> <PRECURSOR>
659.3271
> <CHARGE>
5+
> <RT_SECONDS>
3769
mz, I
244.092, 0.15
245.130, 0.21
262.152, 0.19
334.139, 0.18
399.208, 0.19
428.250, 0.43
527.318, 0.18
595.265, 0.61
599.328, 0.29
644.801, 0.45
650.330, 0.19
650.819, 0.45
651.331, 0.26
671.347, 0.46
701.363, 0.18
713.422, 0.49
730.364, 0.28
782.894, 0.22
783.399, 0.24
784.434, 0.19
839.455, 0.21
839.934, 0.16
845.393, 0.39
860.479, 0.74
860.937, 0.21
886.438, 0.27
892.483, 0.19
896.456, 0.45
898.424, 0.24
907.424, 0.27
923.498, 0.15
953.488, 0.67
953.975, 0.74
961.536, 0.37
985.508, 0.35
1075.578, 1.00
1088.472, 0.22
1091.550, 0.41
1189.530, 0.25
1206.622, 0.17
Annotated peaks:
ion	m/z
b(17)(2+)	953.49
y(10)(2+)	595.27
y(11)(2+)	644.80
b(16)(2+)	896.46
y(7)	845.39
y(5)	599.33
y(6)	730.36
y(10)	1189.53
b(14)(2+) iso1	783.40
y(9)	1088.47
b(14)(2+)	782.89
y(3)	399.21
y(2)	262.15
b(13)(2+)	701.36
b(3)	244.09
Possible sequences:
  GEGELVRPLSPHEYINNVVTDQDMSLHSR (prob. 90%)
Modifications: none
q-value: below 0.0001
Taxon: Mus musculus

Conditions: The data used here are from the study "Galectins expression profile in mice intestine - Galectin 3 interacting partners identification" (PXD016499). The specimen is from Mus musculus. The sample: strain: C57BL/6; material: jejunum enterocytes. Protease: trypsin. Dissociation method: HCD.